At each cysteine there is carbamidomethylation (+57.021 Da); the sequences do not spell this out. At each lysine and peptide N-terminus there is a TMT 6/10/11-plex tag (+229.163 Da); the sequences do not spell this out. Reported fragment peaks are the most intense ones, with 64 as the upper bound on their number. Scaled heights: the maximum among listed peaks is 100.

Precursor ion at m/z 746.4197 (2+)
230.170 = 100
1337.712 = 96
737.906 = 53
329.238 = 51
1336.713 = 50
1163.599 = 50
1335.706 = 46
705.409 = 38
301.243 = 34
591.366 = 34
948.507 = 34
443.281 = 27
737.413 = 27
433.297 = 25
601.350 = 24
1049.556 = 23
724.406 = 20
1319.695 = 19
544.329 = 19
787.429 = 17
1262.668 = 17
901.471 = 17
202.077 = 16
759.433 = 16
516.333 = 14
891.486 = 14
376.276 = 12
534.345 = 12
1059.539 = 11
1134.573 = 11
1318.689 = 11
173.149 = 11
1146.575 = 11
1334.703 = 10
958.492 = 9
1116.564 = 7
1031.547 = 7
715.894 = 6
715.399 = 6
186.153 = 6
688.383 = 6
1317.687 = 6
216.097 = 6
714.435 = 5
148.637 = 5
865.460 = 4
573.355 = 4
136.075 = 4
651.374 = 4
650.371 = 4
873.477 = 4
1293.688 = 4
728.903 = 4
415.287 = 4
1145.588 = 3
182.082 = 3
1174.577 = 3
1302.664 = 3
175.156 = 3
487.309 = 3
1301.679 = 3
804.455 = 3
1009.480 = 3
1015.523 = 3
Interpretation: VNTGWNGTGK 0.99
PTMs: only the fixed ones; Monoisotopic mass: 1490.8247 Da; Error: +0.1 ppm; Share of listed intensity explained: 64%; Cleavages seen: 9 of 9; Cleavage: one end was not made by the enzyme; Order not shown by the fragments: none
Peak labels: internal-NT 216.097, tag ion 230.170, a_1 301.243, b_1 329.238, y_1 376.276, a_2 415.287, y_2 433.297, b_2 443.281, a_3 516.333, y_3 534.345, b_3 544.329, y_4-H2O 573.355, y_4 591.366, b_4 601.350, y_5-NH3 688.383, y_5 705.409, p-H2O++ 737.413, p-NH3++ 737.906, a_5 759.433, b_5 787.429, y_6-H2O 873.477, y_6 891.486, b_6 901.471, y_7 948.507, b_7 958.492, y_8-H2O 1031.547, y_8 1049.556, b_8 1059.539, b_9 1116.564, y_9-H2O 1145.588, y_9-NH3 1146.575, y_9 1163.599

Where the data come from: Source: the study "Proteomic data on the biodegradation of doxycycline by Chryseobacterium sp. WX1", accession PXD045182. This sample is of Chryseobacterium sp. P567 origin. Proteolytic enzyme: trypsin. Fragmentation by HCD; spectra measured on Orbitrap Exploris 480.